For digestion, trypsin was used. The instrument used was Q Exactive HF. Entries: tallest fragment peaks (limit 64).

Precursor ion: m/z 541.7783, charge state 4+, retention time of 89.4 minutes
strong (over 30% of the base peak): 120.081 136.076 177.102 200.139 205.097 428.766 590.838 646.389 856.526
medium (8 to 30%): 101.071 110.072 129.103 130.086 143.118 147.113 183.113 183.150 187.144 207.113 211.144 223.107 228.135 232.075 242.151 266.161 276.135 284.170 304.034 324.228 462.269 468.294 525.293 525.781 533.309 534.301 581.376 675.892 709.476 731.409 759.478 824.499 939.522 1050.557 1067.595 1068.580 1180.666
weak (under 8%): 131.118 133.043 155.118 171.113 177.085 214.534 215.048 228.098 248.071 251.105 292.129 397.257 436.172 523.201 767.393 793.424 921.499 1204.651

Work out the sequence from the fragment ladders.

The uncharged mass of the precursor at m/z 541.7783 (4+) is 2163.084 Da.

y series, C-terminal end first, starting from the mass of water plus a proton (19.018):
y1 147.113: +128.095 = K
y2 284.170: +137.057 = H
y3 397.257: +113.087 = L/I
y4 468.294: +71.037 = A
y5 581.376: +113.082 = L/I
y6 709.476: +128.100 = K
y7 824.499: +115.023 = D
y8 939.522: +115.023 = D
y9 1067.595: +128.073 = Q
y10 1180.666: +113.071 = L/I
From the last y ion to the intact peptide (MH+): 983.43 = a gap of unknown composition

b series, read from the N-terminus, starting from a proton (1.007):
b2 205.097: +204.090 = maybe F + G; order not shown
b3 276.135: +71.038 = A
b4 436.172: +160.037 = C(+57.02)
b5 523.201: +87.029 = S

Joining the ladders at b 523.201 and y 1180.666: 461.23 = a gap of unknown composition

These singly charged ions give only part of the sequence: <gap 204.090>AC[+57.0215]S<gap 461.23>LQDDKLALHK. Each L may be isoleucine.

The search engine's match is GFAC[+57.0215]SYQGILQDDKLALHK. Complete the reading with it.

GF accounts for the 204.090 gap (calc. 204.090).
YQGI accounts for the 461.23 gap (calc. 461.227).
Calculated mass 2163.078 Da; observed 2163.084 Da.

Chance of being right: 0.99
Identified fragments: 147.113 is y1, 284.170 is y2, 397.257 is y3, 468.294 is y4, 581.376 is y5, 709.476 is y6, 824.499 is y7, 939.522 is y8, 1067.595 is y9, 534.301 is y9++, 1180.666 is y10, 590.838 is y10++, 675.892 is y12++, 205.097 is b2, 276.135 is b3, 436.172 is b4, 523.201 is b5, 129.103 is y1-H2O, 130.086 is y1-NH3, 266.161 is y2-H2O, 921.499 is y8-H2O, 1050.557 is y9-NH3, 525.293 is y9-H2O++, 525.781 is y9-NH3++, 731.409 is y13-NH3++, 177.102 is a2, 143.118 is int(GI-CO), 171.113 is int(GI), 223.107 is int(SY-CO), 232.075 is int(AC[+57.0215]), 242.151 is int(LQ), 248.071 is int(C[+57.0215]S), 251.105 is int(SY), 292.129 is int(YQ), 101.071 is Q immonium, 110.072 is H immonium, 120.081 is F immonium, 133.043 is C(cam) immonium, 136.076 is Y immonium
Likely interfering peptide: NLPLIAVTSR [z=2] - 228.135 is b2, 462.269 is y4, 533.309 is y5, 646.389 is y6, 759.478 is y7, 856.526 is y8